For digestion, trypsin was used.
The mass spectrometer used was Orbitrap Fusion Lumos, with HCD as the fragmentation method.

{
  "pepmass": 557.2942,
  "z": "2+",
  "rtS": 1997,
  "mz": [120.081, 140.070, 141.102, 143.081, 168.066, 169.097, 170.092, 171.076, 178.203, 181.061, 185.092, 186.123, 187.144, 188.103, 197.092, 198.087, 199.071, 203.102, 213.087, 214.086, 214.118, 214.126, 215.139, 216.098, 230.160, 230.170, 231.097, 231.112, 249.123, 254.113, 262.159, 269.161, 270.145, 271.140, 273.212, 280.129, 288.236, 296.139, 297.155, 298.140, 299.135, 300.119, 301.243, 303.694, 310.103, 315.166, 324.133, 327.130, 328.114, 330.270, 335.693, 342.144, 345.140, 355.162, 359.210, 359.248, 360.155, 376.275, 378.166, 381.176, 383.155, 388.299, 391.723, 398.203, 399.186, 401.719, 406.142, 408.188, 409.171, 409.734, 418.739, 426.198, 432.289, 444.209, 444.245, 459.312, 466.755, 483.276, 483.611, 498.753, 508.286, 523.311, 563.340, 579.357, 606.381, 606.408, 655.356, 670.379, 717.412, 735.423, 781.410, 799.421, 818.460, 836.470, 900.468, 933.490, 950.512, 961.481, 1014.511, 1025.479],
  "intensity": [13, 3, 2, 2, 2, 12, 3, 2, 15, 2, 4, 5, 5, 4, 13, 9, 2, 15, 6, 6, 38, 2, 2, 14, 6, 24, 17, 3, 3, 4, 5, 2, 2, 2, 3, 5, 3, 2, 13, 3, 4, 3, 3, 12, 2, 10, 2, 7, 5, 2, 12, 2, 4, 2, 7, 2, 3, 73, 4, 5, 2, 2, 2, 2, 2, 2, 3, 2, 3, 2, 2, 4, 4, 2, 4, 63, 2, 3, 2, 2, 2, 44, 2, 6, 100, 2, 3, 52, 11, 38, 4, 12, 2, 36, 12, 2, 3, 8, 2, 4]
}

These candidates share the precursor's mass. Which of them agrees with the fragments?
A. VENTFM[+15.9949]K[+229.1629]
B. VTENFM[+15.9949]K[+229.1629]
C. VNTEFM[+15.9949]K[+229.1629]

Option: C; peptide: VNTEFM[+15.9949]K[+229.1629]. Totals of matched b and y ions: 5 for A, 5 for B and 9 for C.

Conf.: confident, 99%
Annotation: y3-CH4SO 606.38 | y1 376.28 | y2-CH4SO 459.31 | y3 670.38 | y2 523.31 | y4-CH4SO 735.42 | b2 214.12 | y5-CH4SO 836.47 | intact tag 230.17 | b2-NH3 197.09 | b3-H2O 297.16 | imm. F 120.08 | y5 900.47 | y4 799.42 | b3 315.17 | internal-NTE-H2O 327.13 | a2 186.12 | y4-H2O 781.41 | b4-H2O 426.20 | internal-NTE 345.14 | internal-TEF 378.17 | internal-TEF-H2O 360.16 | y6-CH4SO 950.51 | b3-NH3 298.14 | y6 1014.51 | y6-H2O++ 498.75 | b4 444.21 | y1-NH3 359.25